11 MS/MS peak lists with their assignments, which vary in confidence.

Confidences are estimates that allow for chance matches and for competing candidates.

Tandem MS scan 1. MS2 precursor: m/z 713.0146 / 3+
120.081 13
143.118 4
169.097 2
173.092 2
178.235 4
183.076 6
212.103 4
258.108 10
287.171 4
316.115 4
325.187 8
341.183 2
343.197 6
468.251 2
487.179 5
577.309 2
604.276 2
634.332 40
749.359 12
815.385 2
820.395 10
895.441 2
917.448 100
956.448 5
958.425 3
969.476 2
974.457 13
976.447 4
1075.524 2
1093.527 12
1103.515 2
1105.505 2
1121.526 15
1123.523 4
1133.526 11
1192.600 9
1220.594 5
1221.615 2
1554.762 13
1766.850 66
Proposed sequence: EAGIPDGVVNFVPADGPTFGR with a sodium ion in place of a proton (+21.982 Da); the site is not settled, moderate; else EAGLPDGVVNFVPADGPTFGR with a sodium ion in place of a proton (+21.982 Da) (unlocalised), very weak
Peak identities (top candidate):
| m/z | ion |
|---|---|
| 577.309 | y5 |
| 634.332 | y6 |
| 749.359 | y7 |
| 820.395 | y8 |
| 917.448 | y9 |
| 1766.850 | y17 |
| 258.108 | b3 |
| 468.251 | b5 |
| 974.457 | b10 |
| 1121.526 | b11 |
| 1220.594 | b12 |
| 183.076 | b2-H2O |
| 956.448 | b10-H2O |
| 1103.515 | b11-H2O |
| 173.092 | a2 |
| 1093.527 | a11 |
| 1192.600 | a12 |
| 169.097 | int. PA |
| 120.081 | imm(F) |

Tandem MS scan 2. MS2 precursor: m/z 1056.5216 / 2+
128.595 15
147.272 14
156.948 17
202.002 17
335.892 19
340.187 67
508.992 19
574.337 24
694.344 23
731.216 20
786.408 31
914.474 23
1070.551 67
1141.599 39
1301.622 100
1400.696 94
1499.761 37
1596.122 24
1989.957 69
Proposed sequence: N[Deamidated]GTPLEVVC[Carbamidomethyl]AGVQPDNLATR, strong
Molecular formula: C88H146N26O32S
Error: -1.5 ppm
Protein's organism: Trichoplusia ni
Peak identities:
| m/z | ion |
|---|---|
| 574.337 | y5 |
| 786.408 | y7 |
| 914.474 | y8 |
| 1070.551 | y10 |
| 1141.599 | y11 |
| 1301.622 | y12 |
| 1400.696 | y13 |
| 1499.761 | y14 |
| 694.344 | b7-H2O |
| 340.187 | int. PLE |

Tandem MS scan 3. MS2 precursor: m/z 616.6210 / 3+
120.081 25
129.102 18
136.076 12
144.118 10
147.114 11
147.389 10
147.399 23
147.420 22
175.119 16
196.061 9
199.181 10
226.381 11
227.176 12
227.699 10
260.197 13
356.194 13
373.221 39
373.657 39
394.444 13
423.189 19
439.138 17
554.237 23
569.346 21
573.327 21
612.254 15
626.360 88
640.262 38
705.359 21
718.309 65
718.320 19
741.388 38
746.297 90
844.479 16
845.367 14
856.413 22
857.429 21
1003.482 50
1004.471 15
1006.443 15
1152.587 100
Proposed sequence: C[Pyro-carbamidomethyl]SAHLGHVFDDGPVPTR, moderate
Peak identities:
| m/z | ion |
|---|---|
| 175.119 | y1 |
| 373.221 | y3 |
| 569.346 | y5 |
| 626.360 | y6 |
| 741.388 | y7 |
| 856.413 | y8 |
| 1003.482 | y9 |
| 705.359 | y13^2 |
| 439.138 | b4 |
| 746.297 | b7 |
| 373.657 | b7^2 |
| 845.367 | b8 |
| 423.189 | b8^2 |
| 554.237 | b10^2 |
| 640.262 | b12^2 |
| 356.194 | y3-NH3 |
| 718.309 | a7 |
| 120.081 | imm(F) |

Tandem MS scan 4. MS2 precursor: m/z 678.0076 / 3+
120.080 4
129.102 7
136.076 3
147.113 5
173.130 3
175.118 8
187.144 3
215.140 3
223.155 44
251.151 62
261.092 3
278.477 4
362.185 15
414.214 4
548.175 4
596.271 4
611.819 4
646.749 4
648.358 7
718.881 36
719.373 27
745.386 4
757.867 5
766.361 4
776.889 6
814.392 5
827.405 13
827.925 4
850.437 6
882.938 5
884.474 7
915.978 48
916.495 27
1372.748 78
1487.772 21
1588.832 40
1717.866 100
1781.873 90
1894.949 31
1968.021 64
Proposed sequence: HLETN[Deamidated]GLAM[Oxidation]FPRPVYNR, moderate
Peak identities:
| m/z | ion |
|---|---|
| 175.118 | y1 |
| 648.358 | y5 |
| 718.881 | y12^2 |
| 1781.873 | y15 |
| 1894.949 | y16 |
| 251.151 | b2 |
| 596.271 | b5 |
| 884.474 | y7-NH3 |
| 1372.748 | y12-CH4SO |
| 1487.772 | y13-CH4SO |
| 1588.832 | y14-CH4SO |
| 1717.866 | y15-CH4SO |
| 882.938 | y15-NH3^2 |
| 362.185 | b3-H2O |
| 223.155 | a2 |
| 120.080 | imm(F) |
| 136.076 | imm(Y) |

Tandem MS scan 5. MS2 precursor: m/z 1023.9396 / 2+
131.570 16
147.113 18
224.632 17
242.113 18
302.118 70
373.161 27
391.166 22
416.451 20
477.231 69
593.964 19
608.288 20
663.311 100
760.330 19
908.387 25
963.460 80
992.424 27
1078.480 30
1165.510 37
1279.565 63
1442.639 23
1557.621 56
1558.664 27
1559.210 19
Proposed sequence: MTSAVDYNSN[Deamidated]SNVWSQDK, strong; else MTSAVDYNSNSN[Deamidated]VWSQDK, very weak
Molecular formula: C85H127N23O34S
Error: +0.5 ppm
Peak identities (top candidate):
| m/z | ion |
|---|---|
| 147.113 | y1 |
| 477.231 | y4 |
| 663.311 | y5 |
| 963.460 | y8 |
| 1078.480 | y9 |
| 1165.510 | y10 |
| 1279.565 | y11 |
| 1442.639 | y12 |
| 1557.621 | y13 |
| 391.166 | b4 |
| 302.118 | b3-H2O |
| 373.161 | b4-H2O |

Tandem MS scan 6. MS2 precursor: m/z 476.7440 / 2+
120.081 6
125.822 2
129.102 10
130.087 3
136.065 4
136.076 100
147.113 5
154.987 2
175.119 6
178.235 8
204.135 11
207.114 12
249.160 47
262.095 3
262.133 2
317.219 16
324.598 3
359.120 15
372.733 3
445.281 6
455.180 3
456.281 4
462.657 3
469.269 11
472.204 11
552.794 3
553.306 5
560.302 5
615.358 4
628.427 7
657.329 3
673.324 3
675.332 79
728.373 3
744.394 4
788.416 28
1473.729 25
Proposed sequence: YLDDQLGK at M+1, very strong
Molecular formula: C42H66N10O15
Protein's organism: Trichoplusia ni
Peak identities:
| m/z | ion |
|---|---|
| 147.113 | y1 |
| 204.135 | y2 |
| 317.219 | y3 |
| 445.281 | y4 |
| 560.302 | y5 |
| 675.332 | y6 |
| 788.416 | y7 |
| 129.102 | y1-H2O |
| 130.087 | y1-NH3 |
| 249.160 | a2 |
| 359.120 | int. DDQ |
| 472.204 | int. LDDQ |
| 136.076 | imm(Y) |

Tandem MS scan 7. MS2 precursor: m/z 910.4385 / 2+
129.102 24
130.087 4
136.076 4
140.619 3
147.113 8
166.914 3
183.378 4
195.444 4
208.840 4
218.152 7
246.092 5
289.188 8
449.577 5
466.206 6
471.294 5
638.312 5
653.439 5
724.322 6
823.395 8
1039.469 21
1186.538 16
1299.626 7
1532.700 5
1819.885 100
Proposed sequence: KFNMLFTN[Deamidated]GQYGEAAK, strong
Molecular formula: C82H122N20O25S
Error: +0.8 ppm
Peak identities:
| m/z | ion |
|---|---|
| 147.113 | y1 |
| 218.152 | y2 |
| 289.188 | y3 |
| 638.312 | y6 |
| 823.395 | y8 |
| 1039.469 | y10 |
| 1186.538 | y11 |
| 1299.626 | y12 |
| 129.102 | y1-H2O |
| 130.087 | y1-NH3 |
| 136.076 | imm(Y) |

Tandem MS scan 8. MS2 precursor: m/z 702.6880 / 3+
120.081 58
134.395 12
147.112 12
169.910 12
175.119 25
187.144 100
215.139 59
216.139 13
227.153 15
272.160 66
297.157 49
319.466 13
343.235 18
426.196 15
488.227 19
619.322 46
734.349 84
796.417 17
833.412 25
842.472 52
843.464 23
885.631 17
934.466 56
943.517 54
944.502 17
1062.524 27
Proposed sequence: TLGVPAQETFQTVDLW[Oxidation]ER, moderate
Peak identities:
| m/z | ion |
|---|---|
| 175.119 | y1 |
| 619.322 | y4 |
| 734.349 | y5 |
| 833.412 | y6 |
| 934.466 | y7 |
| 1062.524 | y8 |
| 215.139 | b2 |
| 272.160 | b3 |
| 796.417 | b8 |
| 488.227 | y3-H2O |
| 187.144 | a2 |
| 297.157 | int. PAQ |
| 426.196 | int. PAQE |
| 120.081 | imm(F) |

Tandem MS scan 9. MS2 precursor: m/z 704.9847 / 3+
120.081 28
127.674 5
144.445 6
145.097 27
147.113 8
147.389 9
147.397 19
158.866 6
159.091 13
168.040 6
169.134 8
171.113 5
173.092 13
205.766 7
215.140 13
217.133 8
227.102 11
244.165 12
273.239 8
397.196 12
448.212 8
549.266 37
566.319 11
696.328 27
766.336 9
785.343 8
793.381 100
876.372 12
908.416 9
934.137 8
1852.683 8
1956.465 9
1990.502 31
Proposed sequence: LDSEPVSSN[Deamidated]GFADPFTGESR, strong
Molecular formula: C90H133N23O36
Error: +1.8 ppm
Protein's organism: Trichoplusia ni
Peak identities:
| m/z | ion |
|---|---|
| 448.212 | y4 |
| 549.266 | y5 |
| 696.328 | y6 |
| 793.381 | y7 |
| 397.196 | y7^2 |
| 908.416 | y8 |
| 227.102 | int. EP |
| 120.081 | imm(F) |

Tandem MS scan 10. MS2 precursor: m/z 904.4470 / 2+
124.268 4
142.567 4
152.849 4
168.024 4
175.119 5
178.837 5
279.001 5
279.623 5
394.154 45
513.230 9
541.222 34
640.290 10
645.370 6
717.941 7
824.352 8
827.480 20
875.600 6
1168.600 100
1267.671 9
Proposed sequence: C[Pyro-carbamidomethyl]IHFVPEDTPMLLPR, weak
Peak identities:
| m/z | ion |
|---|---|
| 175.119 | y1 |
| 827.480 | y7 |
| 1168.600 | y10 |
| 1267.671 | y11 |
| 394.154 | b3 |
| 541.222 | b4 |
| 640.290 | b5 |
| 513.230 | a4 |

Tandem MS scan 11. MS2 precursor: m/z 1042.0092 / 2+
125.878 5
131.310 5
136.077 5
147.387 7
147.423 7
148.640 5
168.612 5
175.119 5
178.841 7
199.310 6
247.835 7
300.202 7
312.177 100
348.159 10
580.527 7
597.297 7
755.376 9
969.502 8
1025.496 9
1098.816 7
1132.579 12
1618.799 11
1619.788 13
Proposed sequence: YTTVGESNVYTLGTIGN[Deamidated]HR, strong
Molecular formula: C90H139N25O32
Error: +1.0 ppm
Peak identities:
| m/z | ion |
|---|---|
| 175.119 | y1 |
| 312.177 | y2 |
| 755.376 | y7 |
| 969.502 | y9 |
| 1132.579 | y10 |
| 1618.799 | y15 |
| 348.159 | b3-H2O |
| 136.077 | imm(Y) |
| 1619.788 | y15 iso1 |

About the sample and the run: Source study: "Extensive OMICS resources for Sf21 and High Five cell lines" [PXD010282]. Organisms in this study: Spodoptera frugiperda and Trichoplusia ni. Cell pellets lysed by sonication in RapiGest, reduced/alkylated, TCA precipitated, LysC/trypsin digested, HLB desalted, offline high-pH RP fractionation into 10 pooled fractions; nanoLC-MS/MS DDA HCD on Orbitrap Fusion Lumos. Digestion protease: trypsin. These are deconvoluted peaks, so an ion of higher charge, the precursor included, can appear at its 1+ m/z.